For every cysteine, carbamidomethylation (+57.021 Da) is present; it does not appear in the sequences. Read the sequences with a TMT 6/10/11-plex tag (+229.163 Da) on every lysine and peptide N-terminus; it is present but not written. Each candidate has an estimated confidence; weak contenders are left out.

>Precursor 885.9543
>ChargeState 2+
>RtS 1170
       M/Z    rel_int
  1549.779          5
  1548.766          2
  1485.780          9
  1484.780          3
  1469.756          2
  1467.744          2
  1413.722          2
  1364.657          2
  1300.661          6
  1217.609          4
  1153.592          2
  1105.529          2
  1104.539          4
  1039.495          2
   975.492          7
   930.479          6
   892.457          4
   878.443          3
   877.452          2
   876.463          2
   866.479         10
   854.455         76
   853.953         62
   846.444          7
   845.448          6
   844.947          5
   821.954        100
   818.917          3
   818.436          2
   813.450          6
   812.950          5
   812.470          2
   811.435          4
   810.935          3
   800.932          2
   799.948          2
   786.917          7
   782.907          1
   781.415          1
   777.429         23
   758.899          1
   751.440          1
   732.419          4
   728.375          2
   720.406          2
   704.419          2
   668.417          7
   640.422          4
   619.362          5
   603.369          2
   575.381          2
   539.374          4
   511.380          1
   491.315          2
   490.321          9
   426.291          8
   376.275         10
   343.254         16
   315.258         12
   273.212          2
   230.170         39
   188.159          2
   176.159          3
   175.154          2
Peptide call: LM[Oxidation]LEM[Oxidation]DGTENK
Confidence: very high, 99%
PTMs: oxidation on M2 and oxidation on M5
Order taken from the database: M2-L3
Marked peaks: y1 at 376.275, y2 at 490.321, y3 at 619.362, y4 at 720.406, y5 at 777.429, y6 at 892.457, y7 at 1039.495, b1 at 343.254, b3 at 603.369, b4 at 732.419, y7-CH4SO at 975.492, y8-CH4SO at 1104.539, y10-CH4SO at 1364.657, b2-CH4SO at 426.291, b3-CH4SO at 539.374, b4-CH4SO at 668.417, b6-CH4SO at 930.479, a1 at 315.258, a3 at 575.381, a4 at 704.419, p-CH4SO++ at 853.953, p-NH3++ at 877.452, whole tag at 230.170, p-CH4SO++ iso1 at 854.455

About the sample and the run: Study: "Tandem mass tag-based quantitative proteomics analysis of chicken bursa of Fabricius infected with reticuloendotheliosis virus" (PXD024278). Sample from Gallus gallus. Protein digestion was performed with trypsin. These are HCD spectra acquired on Q Exactive Plus.